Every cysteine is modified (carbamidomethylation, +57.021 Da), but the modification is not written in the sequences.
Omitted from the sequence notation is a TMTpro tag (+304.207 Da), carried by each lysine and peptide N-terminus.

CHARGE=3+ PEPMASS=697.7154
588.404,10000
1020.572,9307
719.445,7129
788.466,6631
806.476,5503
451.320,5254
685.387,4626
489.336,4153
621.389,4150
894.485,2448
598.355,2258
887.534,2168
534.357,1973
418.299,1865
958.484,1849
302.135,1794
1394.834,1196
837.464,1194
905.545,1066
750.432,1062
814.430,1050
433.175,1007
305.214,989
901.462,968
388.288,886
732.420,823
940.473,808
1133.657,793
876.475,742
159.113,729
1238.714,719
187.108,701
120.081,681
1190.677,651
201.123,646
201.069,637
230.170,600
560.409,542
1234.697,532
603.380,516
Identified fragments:
m/z 451.32: y1 +K
m/z 598.36: y2 +M[+15.9949]
m/z 685.39: y3 +S
m/z 814.43: y4 +E
m/z 901.46: y5 +S
m/z 958.48: y6 +G
m/z 418.30: b1 +L
m/z 489.34: b2 +A
m/z 588.40: b3 +V
m/z 719.45: b4 +M
m/z 806.48: b5 +S
m/z 905.55: b6 +V
m/z 1020.57: b7 +D
m/z 1133.66: b8 +L
m/z 1190.68: b9 +G
m/z 534.36: y2-CH4SO
m/z 621.39: y3-CH4SO
m/z 750.43: y4-CH4SO
m/z 837.46: y5-CH4SO
m/z 894.49: y6-CH4SO
m/z 940.47: y6-H2O
m/z 788.47: b5-H2O
m/z 887.53: b6-H2O
m/z 560.41: a3
m/z 159.11: int. SV-CO
m/z 187.11: int. SV
m/z 302.14: int. SVD
m/z 433.18: int. MSVD
m/z 305.21: whole tag
Proposed peptide: LAVMSVDLGSESM[+15.9949]K
Reliability: near certain, 99%
Modifications: oxidation on M13
Chemical formula: C77[13C]14H157N17[15N]4O29S2
Theoretical neutral mass: 2090.1249 Da
Precursor mass error: -0.2 ppm
Matched intensity: 91%
Protein: Hypoxia up-regulated protein 1 (Hyou1, Q63617)
Measured neutral mass: 2090.124 Da
Peptide ends: one end was not made by the enzyme

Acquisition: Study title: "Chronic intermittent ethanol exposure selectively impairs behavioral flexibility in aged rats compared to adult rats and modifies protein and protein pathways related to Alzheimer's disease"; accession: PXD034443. Sample origin: Rattus norvegicus. Conditions of this sample: material: hippocampus; time: young adult (8 weeks old at start); tmt mix: ethanol gavage and water gavage rats; fraction: 9. Digestion enzyme: trypsin. The experiment used Q Exactive HF as its mass spectrometer.